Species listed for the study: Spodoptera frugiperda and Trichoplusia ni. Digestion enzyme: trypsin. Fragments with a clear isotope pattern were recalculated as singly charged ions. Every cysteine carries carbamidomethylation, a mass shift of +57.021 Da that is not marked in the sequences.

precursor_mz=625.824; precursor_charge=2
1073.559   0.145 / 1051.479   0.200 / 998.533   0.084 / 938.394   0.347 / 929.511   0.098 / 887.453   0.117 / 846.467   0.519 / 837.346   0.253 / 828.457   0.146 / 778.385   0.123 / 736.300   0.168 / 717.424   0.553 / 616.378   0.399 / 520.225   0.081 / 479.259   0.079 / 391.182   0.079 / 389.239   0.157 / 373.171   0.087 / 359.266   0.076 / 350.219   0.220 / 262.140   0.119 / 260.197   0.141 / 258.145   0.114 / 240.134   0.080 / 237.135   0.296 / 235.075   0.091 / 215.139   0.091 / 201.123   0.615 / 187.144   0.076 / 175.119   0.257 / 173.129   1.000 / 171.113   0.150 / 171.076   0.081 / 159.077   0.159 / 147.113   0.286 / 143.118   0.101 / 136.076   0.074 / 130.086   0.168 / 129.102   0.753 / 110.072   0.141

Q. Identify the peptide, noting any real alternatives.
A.
1. LGSM[Oxidation]ETGTALVR 99%

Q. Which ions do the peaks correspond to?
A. a2 at 143.118; b2 at 171.113; y1 at 175.119; b3-H2O at 240.134; b3 at 258.145; y6 at 616.378; y7 at 717.424; y8-H2O at 828.457; y8 at 846.467; y9-CH4SO at 929.511; y11-CH4SO at 1073.559

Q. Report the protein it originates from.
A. Tripeptidyl-peptidase 2 (LOC118270623, A0A9R0DX03, Spodoptera frugiperda), residues 367 to 378; it is shared, with other genes numbering 2.

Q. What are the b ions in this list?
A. b2 and b3.

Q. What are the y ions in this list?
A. y1, y6, y7 and y8.

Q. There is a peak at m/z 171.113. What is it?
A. The peak at m/z 171.113 is b2: the first 2 residues (LG), charge 1+.